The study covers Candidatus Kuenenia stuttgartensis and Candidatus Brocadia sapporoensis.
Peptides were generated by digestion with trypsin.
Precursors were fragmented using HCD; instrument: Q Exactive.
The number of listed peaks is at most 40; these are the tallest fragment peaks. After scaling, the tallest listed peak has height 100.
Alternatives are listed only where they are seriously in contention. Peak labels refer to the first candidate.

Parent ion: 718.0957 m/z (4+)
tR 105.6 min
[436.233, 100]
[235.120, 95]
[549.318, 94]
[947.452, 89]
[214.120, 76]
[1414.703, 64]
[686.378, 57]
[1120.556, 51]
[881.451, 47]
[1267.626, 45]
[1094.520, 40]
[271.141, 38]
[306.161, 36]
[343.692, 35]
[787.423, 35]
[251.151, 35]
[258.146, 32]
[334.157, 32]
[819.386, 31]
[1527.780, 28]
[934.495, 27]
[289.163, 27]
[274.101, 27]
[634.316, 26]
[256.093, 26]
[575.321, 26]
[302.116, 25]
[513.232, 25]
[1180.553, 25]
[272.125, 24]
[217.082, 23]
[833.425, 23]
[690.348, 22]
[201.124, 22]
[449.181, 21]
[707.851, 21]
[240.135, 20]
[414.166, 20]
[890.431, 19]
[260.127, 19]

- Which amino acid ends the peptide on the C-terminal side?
  The residue is arginine (R).

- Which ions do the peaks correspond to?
  289.163 → y3
436.233 → y4
549.318 → y5
686.378 → y6
343.692 → y6++
787.423 → y7
934.495 → y8
1120.556 → y10
1267.626 → y11
634.316 → y11++
1414.703 → y12
707.851 → y12++
1527.780 → y13
881.451 → y15++
260.127 → b3
414.166 → b5-H2O
513.232 → b6-H2O
217.082 → TD internal
235.120 → PH internal
251.151 → HL internal
272.125 → DGV internal
302.116 → WD internal
306.161 → FW-CO internal
334.157 → FW internal
449.181 → FWD internal

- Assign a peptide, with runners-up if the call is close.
  TGTDGVFWDEPHLFFGEFTHLFGGR (very high, 99%)
Probably mixed in: NVGILAGYSWFGAEDWIEK, charge 3, m/z 719.03; its peaks: b2 214.120, b3 271.141, y4 575.321, y5 690.348, y7 890.431, y8 947.452, y9 1094.520